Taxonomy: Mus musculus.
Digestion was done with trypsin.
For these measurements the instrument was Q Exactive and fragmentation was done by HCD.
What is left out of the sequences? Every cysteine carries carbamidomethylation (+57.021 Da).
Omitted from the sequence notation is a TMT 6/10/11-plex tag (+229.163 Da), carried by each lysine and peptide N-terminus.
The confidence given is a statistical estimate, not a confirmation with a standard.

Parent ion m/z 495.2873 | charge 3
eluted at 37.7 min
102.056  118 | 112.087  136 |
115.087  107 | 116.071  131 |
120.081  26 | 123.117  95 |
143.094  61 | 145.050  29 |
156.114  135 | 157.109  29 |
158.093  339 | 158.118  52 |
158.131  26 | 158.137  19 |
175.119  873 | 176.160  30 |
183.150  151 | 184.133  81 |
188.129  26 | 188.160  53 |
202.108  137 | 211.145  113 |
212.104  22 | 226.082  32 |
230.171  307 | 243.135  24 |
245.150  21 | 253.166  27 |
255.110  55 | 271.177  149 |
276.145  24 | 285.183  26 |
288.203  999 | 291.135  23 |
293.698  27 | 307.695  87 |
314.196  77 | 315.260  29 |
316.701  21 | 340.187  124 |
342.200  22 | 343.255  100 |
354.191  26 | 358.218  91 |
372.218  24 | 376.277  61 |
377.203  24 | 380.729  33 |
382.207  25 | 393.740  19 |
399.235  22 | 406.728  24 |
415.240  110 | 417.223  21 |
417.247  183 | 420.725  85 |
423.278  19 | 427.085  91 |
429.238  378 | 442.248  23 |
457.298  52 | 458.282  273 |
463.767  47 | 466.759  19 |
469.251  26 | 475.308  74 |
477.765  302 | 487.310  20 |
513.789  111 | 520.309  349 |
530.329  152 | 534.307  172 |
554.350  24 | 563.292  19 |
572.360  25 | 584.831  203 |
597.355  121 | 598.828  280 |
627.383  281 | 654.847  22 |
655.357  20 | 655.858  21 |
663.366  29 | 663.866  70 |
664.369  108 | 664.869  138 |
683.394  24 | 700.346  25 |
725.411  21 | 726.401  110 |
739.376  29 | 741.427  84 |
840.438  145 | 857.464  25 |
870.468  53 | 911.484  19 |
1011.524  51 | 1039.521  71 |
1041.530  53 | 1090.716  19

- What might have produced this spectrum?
  LDRENPLELR
Estimated probability: 99%

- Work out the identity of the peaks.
  102.056 = imm(E) | 112.087 = imm(R-NH3) | 157.109 = y(1)-H2O | 158.093 = y(1)-NH3 | 175.119 = y(1) | 183.150 = int(PL-CO) | 211.145 = int(PL) | 212.104 = int(NP) | 230.171 = cleaved tag | 243.135 = int(LE) | 271.177 = y(2)-NH3 | 288.203 = y(2) | 307.695 = b(3)^2+ | 314.196 = y(5)^2+ | 315.260 = a(1) | 340.187 = int(PLE) | 343.255 = b(1) | 372.218 = b(4)^2+ | 399.235 = y(3)-H2O | 417.247 = y(3) | 420.725 = b(5)-NH3^2+ | 429.238 = b(5)^2+ | 458.282 = b(2) | 469.251 = b(6)-NH3^2+ | 477.765 = b(6)^2+ | 513.789 = y(8)^2+ | 530.329 = y(4) | 534.307 = b(7)^2+ | 597.355 = b(3)-NH3 | 598.828 = b(8)^2+ | 627.383 = y(5) | 725.411 = b(4)-H2O | 726.401 = b(4)-NH3 | 741.427 = y(6) | 840.438 = b(5)-NH3 | 857.464 = b(5) | 870.468 = y(7)

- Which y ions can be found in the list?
  y1, y2, y3, y4, y5, y6, y7 and y8.

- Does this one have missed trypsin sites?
  1 missed, following R3.